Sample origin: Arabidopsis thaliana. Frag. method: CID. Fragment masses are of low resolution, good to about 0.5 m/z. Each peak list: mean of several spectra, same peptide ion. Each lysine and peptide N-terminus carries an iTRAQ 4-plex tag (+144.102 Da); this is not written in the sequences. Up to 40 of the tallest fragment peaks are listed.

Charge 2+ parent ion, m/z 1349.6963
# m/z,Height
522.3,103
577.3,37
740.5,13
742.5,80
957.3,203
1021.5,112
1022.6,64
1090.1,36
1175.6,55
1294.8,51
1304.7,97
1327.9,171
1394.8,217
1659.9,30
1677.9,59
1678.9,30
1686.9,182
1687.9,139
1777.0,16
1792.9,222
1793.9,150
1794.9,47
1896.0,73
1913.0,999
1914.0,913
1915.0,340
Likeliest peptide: LTYYTPEYETKDTDILAAFR - probable, 90%
Modifications: only the fixed ones; Formula: C119[13C]6H188N26[15N]2O38; Calculated monoisotopic mass: 2697.3781 Da
Fragment matches:
m/z 522.3: b3
m/z 577.3: y5
m/z 957.3: y15^2
m/z 1021.5: y9
m/z 1022.6: y9 13C
m/z 1175.6: b8
m/z 1304.7: b9
m/z 1394.8: y11
m/z 1659.9: b11-H2O
m/z 1677.9: b11
m/z 1678.9: b11 13C
m/z 1686.9: y13
m/z 1687.9: y13 13C
m/z 1792.9: b12
m/z 1793.9: b12 13C
m/z 1896.0: y15-NH3
m/z 1913.0: y15
m/z 1914.0: y15 13C